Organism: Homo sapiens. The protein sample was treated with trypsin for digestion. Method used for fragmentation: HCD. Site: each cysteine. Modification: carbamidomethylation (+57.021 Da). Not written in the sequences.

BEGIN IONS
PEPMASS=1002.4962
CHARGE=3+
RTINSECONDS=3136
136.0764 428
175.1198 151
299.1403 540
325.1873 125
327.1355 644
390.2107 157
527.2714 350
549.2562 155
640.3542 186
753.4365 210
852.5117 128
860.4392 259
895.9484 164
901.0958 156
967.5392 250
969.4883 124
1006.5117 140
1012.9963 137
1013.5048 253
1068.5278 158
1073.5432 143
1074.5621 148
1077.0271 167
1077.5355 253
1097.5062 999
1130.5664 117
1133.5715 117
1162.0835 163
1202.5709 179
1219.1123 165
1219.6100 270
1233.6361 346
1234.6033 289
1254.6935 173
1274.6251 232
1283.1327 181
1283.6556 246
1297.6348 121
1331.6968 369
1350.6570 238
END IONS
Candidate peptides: {"YYIQNGIQSFMQNYSSIDVLLHQSR as its M+1 isotope": "90%"}
Modifications: none | Chemical formula: C134H202N36O41S | Monoisotopic mass: 3003.4549 Da | Explained intensity: 58% | Backbone bonds with an ion: 17 of 24 | Protein: DNA-dependent protein kinase catalytic subunit (PRKDC, P78527) | Protein positions: 3101-3125 | Neutral mass: 3004.467 Da (M+1 peak)
Ions assigned: 175.1198 = y1 +R | 390.2107 = y3 +QS | 527.2714 = y4 +H | 640.3542 = y5 +L | 753.4365 = y6 +L | 852.5117 = y7 +V | 967.5392 = y8 +D | 1254.6935 = y11 +SSI | 895.9484 = y15++ | 969.4883 = y16++ +F | 1012.9963 = y17++ +S | 1077.0271 = y18++ +Q | 1133.5715 = y19++ +I | 1162.0835 = y20++ +G | 1219.1123 = y21++ +N | 1283.1327 = y22++ +Q | 327.1355 = b2 +YY | 1068.5278 = y18-NH3++ | 1274.6251 = y22-NH3++ | 299.1403 = a2 | 136.0764 = immonium Y | 1013.5048 = y17++ iso1 | 1077.5355 = y18++ iso1 | 1219.6100 = y21++ iso1